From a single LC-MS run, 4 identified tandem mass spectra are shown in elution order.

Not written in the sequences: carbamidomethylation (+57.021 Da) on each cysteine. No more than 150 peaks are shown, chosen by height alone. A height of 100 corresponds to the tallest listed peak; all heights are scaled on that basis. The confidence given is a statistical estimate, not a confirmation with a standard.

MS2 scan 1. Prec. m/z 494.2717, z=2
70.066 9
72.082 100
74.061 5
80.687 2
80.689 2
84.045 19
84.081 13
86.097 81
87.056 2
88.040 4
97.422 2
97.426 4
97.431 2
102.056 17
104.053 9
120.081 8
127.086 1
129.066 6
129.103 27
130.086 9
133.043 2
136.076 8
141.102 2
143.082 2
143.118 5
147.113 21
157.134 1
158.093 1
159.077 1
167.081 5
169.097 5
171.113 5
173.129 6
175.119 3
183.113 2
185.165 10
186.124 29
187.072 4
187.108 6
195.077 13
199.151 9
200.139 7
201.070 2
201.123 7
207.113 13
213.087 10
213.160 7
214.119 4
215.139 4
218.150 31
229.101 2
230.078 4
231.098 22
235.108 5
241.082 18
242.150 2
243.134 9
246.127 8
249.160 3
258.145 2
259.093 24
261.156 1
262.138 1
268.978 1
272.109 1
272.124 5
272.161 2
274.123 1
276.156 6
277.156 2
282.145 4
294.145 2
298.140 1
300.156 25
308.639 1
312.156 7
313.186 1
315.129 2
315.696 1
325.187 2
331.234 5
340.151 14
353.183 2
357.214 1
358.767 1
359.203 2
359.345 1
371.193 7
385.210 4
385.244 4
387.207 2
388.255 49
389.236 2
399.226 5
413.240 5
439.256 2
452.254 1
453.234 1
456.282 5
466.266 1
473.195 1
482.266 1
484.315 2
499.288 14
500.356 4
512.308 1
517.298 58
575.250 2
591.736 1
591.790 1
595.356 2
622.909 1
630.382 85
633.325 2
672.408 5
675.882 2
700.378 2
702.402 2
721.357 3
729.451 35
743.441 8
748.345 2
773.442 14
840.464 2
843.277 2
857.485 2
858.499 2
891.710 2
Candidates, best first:
1. EEVLEGLAK (0.99)
Identified fragments: 72.082 -> immonium V | 84.045 -> immonium E-H2O | 84.081 -> immonium K-NH3 | 86.097 -> immonium L/I | 102.056 -> a1 | 129.103 -> y1-H2O | 130.086 -> y1-NH3 | 143.118 -> internal GL-CO | 147.113 -> y1 | 159.077 -> internal EG-CO | 171.113 -> internal GL | 185.165 -> internal VL-CO | 187.072 -> internal EG | 200.139 -> y2-H2O | 201.123 -> y2-NH3 | 213.160 -> internal VL | 215.139 -> internal LE-CO | 218.150 -> y2 | 231.098 -> a2 | 241.082 -> b2-H2O | 242.150 -> internal GLA | 243.134 -> internal LE | 259.093 -> b2 | 282.145 -> internal LEG-H2O | 300.156 -> internal LEG | 315.696 -> y6^2 | 331.234 -> y3 | 340.151 -> b3-H2O | 371.193 -> internal EGLA | 388.255 -> y4 | 399.226 -> internal VLEG | 413.240 -> internal LEGL | 453.234 -> b4-H2O | 499.288 -> y5-H2O | 517.298 -> y5 | 630.382 -> y6 | 729.451 -> y7 | 858.499 -> y8

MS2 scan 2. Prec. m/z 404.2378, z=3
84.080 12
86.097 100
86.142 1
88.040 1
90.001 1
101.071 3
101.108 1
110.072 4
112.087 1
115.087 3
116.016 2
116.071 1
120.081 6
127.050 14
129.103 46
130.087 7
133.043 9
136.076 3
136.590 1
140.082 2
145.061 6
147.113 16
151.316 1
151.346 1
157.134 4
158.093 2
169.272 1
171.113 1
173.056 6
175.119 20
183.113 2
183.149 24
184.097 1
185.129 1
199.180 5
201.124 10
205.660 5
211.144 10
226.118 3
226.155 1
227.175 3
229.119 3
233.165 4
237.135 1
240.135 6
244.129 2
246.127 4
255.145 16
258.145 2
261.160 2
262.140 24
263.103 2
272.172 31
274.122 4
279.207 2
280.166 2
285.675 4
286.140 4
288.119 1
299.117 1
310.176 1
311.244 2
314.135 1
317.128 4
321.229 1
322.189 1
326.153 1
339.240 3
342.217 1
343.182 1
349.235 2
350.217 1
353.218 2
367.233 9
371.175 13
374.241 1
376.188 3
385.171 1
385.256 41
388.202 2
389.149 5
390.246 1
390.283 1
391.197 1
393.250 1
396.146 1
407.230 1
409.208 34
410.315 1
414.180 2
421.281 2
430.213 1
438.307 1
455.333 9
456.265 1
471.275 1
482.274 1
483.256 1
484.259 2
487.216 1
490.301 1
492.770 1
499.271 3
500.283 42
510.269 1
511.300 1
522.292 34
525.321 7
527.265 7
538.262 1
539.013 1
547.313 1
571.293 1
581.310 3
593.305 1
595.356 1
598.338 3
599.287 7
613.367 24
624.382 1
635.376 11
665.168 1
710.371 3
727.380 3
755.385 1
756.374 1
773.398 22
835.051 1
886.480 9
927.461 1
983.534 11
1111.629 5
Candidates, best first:
1. VKPICLDIPR (0.99)
Identified fragments: 84.080 -> immonium K-NH3 | 86.097 -> immonium L/I | 88.040 -> immonium D | 101.108 -> immonium K | 112.087 -> immonium R-NH3 | 133.043 -> immonium C(cam) | 136.590 -> y2^2 | 158.093 -> y1-NH3 | 175.119 -> y1 | 201.124 -> internal LD-CO | 211.144 -> b2-NH3 | 226.155 -> internal KP | 229.119 -> internal LD | 246.127 -> internal IC-CO | 255.145 -> y2-NH3 | 272.172 -> y2 | 274.122 -> internal IC | 339.240 -> internal KPI | 371.175 -> internal PIC | 385.256 -> y3 | 389.149 -> internal CLD | 410.315 -> a4 | 421.281 -> b4-NH3 | 438.307 -> b4 | 482.274 -> y4-H2O | 483.256 -> y4-NH3 | 484.259 -> internal PICL | 499.271 -> internal KPIC | 500.283 -> y4 | 547.313 -> y9-H2O^2 | 581.310 -> b5-NH3 | 595.356 -> y5-H2O | 598.338 -> b5 | 599.287 -> internal PICLD | 613.367 -> y5 | 755.385 -> y6-H2O | 756.374 -> y6-NH3 | 773.398 -> y6 | 886.480 -> y7 | 983.534 -> y8 | 1111.629 -> y9
Probable second peptide in the scan: GDILFDK (2+), giving 147.113 -> y1 | 173.056 -> b2 | 262.140 -> y2 | 286.140 -> b3 | 409.208 -> y3 | 522.292 -> y4 | 635.376 -> y5

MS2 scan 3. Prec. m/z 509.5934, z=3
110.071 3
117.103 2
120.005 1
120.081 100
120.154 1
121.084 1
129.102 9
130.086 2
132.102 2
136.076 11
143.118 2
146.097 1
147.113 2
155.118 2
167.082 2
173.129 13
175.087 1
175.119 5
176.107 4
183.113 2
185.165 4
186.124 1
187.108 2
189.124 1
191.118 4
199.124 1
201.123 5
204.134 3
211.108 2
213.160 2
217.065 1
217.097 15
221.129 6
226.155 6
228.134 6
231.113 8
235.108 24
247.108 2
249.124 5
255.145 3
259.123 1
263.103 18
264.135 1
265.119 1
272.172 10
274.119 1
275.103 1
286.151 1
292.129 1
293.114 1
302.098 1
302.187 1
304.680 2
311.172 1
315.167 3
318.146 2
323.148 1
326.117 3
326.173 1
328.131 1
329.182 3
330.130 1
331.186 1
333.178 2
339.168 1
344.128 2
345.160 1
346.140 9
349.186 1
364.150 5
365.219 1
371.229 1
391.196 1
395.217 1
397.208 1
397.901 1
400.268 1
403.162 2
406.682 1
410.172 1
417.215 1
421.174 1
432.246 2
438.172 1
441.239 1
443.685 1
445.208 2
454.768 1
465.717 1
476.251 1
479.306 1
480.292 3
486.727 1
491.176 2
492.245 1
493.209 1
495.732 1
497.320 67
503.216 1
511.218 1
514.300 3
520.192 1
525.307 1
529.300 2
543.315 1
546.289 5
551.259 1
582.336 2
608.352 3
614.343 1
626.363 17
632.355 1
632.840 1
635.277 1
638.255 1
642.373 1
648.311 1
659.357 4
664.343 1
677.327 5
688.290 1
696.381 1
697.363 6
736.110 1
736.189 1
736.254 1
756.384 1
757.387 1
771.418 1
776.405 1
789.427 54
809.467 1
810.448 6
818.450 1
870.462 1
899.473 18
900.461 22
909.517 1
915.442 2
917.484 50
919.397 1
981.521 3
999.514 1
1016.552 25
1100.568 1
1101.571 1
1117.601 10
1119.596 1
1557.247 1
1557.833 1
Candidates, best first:
1. FDFTVQYEPKPR (0.99)
Identified fragments: 120.081 -> immonium F | 121.084 -> immonium F iso1 | 136.076 -> immonium Y | 173.129 -> internal TV-CO | 175.119 -> y1 | 183.113 -> internal TV-H2O | 201.123 -> internal TV | 221.129 -> internal FT-CO | 226.155 -> internal PK | 228.134 -> internal VQ | 231.113 -> internal FT-H2O | 235.108 -> a2 | 249.124 -> internal FT | 255.145 -> y2-NH3 | 263.103 -> b2 | 264.135 -> internal QY-CO | 265.119 -> internal YE-CO | 272.172 -> y2 | 275.103 -> internal YE-H2O | 292.129 -> internal QY | 293.114 -> internal YE | 304.680 -> y5-H2O^2 | 311.172 -> internal TVQ-H2O | 329.182 -> internal TVQ | 346.140 -> internal DFT-H2O | 364.150 -> internal DFT | 391.196 -> internal VQY | 395.217 -> y6^2 | 400.268 -> y3 | 403.162 -> internal QYE-H2O | 410.172 -> b3 | 421.174 -> internal QYE | 476.251 -> internal FTVQ | 479.306 -> y4-H2O | 480.292 -> y4-NH3 | 492.245 -> internal TVQY | 493.209 -> b4-H2O | 497.320 -> y4 | 511.218 -> b4 | 608.352 -> y5-H2O | 626.363 -> y5 | 632.840 -> y10^2 | 771.418 -> y6-H2O | 789.427 -> y6 | 899.473 -> y7-H2O | 900.461 -> y7-NH3 | 917.484 -> y7 | 1016.552 -> y8 | 1100.568 -> y9-NH3 | 1101.571 -> y9-NH3 iso1 | 1117.601 -> y9

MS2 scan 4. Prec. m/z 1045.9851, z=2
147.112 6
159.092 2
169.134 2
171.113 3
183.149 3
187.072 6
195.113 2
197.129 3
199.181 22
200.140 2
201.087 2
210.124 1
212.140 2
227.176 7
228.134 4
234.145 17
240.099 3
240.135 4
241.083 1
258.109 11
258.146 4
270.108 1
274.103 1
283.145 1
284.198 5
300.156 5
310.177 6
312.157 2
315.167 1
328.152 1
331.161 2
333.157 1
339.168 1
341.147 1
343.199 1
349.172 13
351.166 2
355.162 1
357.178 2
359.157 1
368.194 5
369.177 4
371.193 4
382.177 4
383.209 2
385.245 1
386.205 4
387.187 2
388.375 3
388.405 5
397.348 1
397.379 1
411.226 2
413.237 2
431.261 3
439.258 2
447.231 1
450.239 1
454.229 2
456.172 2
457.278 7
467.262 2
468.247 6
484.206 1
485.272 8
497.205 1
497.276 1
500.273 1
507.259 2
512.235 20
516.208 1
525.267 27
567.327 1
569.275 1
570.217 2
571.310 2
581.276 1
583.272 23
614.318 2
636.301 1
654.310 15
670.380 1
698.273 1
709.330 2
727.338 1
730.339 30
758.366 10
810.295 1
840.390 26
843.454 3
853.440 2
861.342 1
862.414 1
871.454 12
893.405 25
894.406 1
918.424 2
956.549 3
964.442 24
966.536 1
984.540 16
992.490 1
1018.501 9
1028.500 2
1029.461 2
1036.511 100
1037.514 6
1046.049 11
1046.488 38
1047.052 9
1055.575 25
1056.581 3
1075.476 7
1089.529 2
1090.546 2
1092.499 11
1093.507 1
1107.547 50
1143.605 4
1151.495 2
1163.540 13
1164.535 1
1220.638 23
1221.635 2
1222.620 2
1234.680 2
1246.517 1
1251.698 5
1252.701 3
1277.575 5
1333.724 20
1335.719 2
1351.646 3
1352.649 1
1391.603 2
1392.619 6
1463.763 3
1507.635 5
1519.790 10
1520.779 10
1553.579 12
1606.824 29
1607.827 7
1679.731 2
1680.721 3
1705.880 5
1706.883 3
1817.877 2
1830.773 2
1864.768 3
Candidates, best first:
1. IIGEATDNNAQAYFAYDSK (0.99)
Identified fragments: 147.112 -> y1 | 199.181 -> a2 | 227.176 -> b2 | 234.145 -> y2 | 240.099 -> internal GEA-H2O | 258.109 -> internal GEA | 284.198 -> b3 | 300.156 -> internal IGE | 331.161 -> y3-H2O | 349.172 -> y3 | 359.157 -> internal GEAT | 371.193 -> internal IGEA | 382.177 -> internal AYF | 385.245 -> a4 | 413.237 -> b4 | 497.205 -> internal FAYD | 512.235 -> y4 | 583.272 -> y5 | 730.339 -> y6 | 893.405 -> y7 | 894.406 -> y7 iso1 | 964.442 -> y8 | 1075.476 -> y9-NH3 | 1092.499 -> y9 | 1093.507 -> y9 iso1 | 1163.540 -> y10 | 1164.535 -> y10 iso1 | 1277.575 -> y11 | 1391.603 -> y12
Probable second peptide in the scan: KEQVSGELLAPVWEGGTYK (2+), giving 258.146 -> b2 | 310.177 -> y2 | 386.205 -> b3 | 411.226 -> y3 | 468.247 -> y4 | 485.272 -> b4 | 525.267 -> y5 | 654.310 -> y6 | 758.366 -> b7 | 840.390 -> y7 | 871.454 -> b8 | 984.540 -> b9 | 1036.511 -> y9 | 1055.575 -> b10 | 1107.547 -> y10 | 1220.638 -> y11 | 1251.698 -> b12 | 1705.880 -> y16

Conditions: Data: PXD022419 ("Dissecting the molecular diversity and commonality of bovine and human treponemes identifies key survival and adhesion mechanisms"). Sample conditions: organism: Treponema phagedenis; material: cell pellet. Protease for the digest: trypsin. Acquisition instrument: Q Exactive.